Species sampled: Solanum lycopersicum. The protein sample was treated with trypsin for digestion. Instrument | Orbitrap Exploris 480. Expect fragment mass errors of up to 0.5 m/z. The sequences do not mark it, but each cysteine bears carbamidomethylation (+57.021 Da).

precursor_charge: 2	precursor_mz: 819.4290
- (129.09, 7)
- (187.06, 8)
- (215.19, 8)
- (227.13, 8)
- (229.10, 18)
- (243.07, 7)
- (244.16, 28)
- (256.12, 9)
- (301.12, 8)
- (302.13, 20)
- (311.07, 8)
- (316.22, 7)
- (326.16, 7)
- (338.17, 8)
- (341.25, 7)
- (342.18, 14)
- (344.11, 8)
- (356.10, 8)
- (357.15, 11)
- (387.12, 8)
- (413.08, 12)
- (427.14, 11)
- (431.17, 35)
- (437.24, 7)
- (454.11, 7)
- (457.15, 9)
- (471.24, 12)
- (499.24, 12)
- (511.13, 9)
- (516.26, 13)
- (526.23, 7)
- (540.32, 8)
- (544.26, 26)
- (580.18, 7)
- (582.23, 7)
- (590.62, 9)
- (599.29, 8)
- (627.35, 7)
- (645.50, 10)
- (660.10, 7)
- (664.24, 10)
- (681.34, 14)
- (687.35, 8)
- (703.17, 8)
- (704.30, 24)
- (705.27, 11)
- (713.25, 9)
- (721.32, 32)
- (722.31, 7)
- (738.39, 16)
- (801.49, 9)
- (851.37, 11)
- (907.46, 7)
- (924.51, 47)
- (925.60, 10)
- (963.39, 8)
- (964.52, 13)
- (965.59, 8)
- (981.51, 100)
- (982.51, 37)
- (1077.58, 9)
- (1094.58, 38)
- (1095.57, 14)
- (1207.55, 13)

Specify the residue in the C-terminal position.
K, that is, lysine.

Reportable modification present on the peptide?
Modifications to report: none.

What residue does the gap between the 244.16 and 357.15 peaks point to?
The peaks are 112.99 apart, matching leucine or isoleucine (L/I) with residue mass 113.08.

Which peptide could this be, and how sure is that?
SDVELLGPNNQNLPK
Match probability: 0.99

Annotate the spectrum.
m/z 244.16: y2
m/z 357.15: y3
m/z 471.24: y4
m/z 599.29: y5
m/z 713.25: y6
m/z 924.51: y8
m/z 981.51: y9
m/z 1094.58: y10
m/z 1207.55: y11
m/z 302.13: b3
m/z 431.17: b4
m/z 544.26: b5
m/z 129.09: y1-18
m/z 227.13: y2-17
m/z 582.23: y5-17
m/z 964.52: y9-17
m/z 1077.58: y10-17
m/z 413.08: b4-18
m/z 526.23: b5-18
m/z 516.26: a5
m/z 925.60: y8 iso1
m/z 965.59: y9-17 iso1
m/z 982.51: y9 iso1
m/z 1095.57: y10 iso1

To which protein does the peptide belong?
TOG domain-containing protein (LOC101262450, A0A3Q7ED56), residues 1036 to 1050.